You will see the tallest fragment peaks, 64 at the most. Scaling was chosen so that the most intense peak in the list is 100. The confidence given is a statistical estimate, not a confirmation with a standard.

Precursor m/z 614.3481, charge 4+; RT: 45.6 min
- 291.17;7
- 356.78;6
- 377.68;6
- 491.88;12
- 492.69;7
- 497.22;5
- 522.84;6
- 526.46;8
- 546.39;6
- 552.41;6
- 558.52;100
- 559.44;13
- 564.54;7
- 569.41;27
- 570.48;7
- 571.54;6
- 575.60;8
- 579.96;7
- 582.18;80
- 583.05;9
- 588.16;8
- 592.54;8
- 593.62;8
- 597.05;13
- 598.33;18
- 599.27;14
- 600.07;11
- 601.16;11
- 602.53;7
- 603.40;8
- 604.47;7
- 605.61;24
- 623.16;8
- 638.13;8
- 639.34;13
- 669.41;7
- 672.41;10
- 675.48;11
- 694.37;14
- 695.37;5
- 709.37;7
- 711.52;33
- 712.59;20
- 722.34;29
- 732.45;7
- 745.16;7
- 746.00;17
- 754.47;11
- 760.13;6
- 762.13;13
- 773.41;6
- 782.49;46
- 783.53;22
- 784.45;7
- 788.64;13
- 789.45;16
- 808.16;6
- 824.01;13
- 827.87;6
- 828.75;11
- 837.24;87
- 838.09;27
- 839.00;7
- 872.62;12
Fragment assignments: y3 +SGK at 291.17; y15^2+ at 788.64; y16^2+ +P at 837.24; y16^3+ at 558.52; y17^2+ +A at 872.62; b6 at 598.33; b7 +L at 711.52; b8 +A at 782.49; b21^3+ at 722.34; a8 at 754.47; y17^3+ or b12-H2O^2+ at 582.18; y13^2+ or b7-NH3 at 694.37; b7 isotope at 712.59; b8 isotope at 783.53
Sequence: ARAELGLAPSTLFKKPEAPADSGK
Conf.: 90%
Mass error: +14.4 ppm; Share of listed intensity explained: 51%

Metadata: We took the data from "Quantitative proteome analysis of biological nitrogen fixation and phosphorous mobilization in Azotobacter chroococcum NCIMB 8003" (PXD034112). Sample conditions: organism: Azotobacter chroococcum; strain: NCIMB 8003; material: cells. Protein cleavage by trypsin. The peptide ions were fragmented by CID; the mass spectrometer was Orbitrap Fusion. Fragment tolerance: 0.5 m/z.